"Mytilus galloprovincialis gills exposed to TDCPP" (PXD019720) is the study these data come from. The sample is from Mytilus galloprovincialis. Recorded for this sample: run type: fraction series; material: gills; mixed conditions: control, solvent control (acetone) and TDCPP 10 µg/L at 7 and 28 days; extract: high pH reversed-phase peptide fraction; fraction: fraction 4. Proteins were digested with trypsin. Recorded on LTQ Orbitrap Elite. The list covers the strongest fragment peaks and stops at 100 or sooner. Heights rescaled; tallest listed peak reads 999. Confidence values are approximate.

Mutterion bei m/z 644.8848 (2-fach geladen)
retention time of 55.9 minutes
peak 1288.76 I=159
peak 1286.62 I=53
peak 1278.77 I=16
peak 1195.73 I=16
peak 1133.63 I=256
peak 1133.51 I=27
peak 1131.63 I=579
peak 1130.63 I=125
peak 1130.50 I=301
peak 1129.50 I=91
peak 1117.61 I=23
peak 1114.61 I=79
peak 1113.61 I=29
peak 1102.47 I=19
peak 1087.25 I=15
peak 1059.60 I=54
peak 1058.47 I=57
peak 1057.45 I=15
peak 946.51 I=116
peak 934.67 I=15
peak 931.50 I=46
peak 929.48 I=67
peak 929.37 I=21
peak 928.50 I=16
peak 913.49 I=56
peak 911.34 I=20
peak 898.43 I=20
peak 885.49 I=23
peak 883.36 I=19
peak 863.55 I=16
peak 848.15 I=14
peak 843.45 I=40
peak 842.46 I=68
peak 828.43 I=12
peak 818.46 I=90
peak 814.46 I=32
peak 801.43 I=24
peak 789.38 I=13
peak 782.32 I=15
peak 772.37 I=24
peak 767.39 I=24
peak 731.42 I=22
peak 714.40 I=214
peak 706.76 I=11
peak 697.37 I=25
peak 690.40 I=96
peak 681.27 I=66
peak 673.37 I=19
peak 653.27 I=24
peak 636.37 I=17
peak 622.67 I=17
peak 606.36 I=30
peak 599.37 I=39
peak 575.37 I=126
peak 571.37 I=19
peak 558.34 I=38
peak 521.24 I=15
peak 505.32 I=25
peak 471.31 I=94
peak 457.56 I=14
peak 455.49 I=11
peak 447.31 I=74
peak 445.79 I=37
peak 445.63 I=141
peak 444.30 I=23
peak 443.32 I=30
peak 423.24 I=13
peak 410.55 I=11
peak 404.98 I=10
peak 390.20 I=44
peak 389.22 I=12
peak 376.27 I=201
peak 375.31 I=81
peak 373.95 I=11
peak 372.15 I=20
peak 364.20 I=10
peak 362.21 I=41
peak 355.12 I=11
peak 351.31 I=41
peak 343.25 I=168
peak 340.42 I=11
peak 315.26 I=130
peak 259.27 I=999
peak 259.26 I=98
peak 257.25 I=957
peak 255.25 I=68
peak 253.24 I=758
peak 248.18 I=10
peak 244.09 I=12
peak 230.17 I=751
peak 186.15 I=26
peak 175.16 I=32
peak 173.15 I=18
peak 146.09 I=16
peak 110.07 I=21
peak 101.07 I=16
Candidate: [TMT6plex]-LQQDQAK[TMT6plex]
Estimated confidence: 99%
Also possible: none in contention
PTMs: a TMT 6/10/11-plex tag on the N-terminus and a TMT 6/10/11-plex tag on K7
Monoisotopic mass: 1287.7552 Da
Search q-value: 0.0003
From protein: Tyrosine-protein kinase (MGAL_10B049255, A0A8B6GCL8)
Species: Mytilus galloprovincialis
Measured neutral mass: 1287.755 Da
Order not shown by the fragments: none
Identified fragments: [(101.07, "immonium Q"), (230.17, "cleaved tag"), (315.26, "a1"), (343.25, "b1"), (372.15, "internal QQD"), (376.27, "y1"), (443.32, "a2"), (447.31, "y2"), (471.31, "b2"), (558.34, "y3-NH3"), (571.37, "a3"), (575.37, "y3"), (599.37, "b3"), (636.37, "precursor-NH3(2+)"), (673.37, "y4-NH3"), (690.40, "y4"), (697.37, "b4-NH3"), (714.40, "b4"), (801.43, "y5-NH3"), (814.46, "a5"), (818.46, "y5"), (842.46, "b5"), (885.49, "a6"), (913.49, "b6"), (928.50, "y6-H2O"), (929.48, "y6-NH3"), (946.51, "y6"), (1288.76, "precursor")]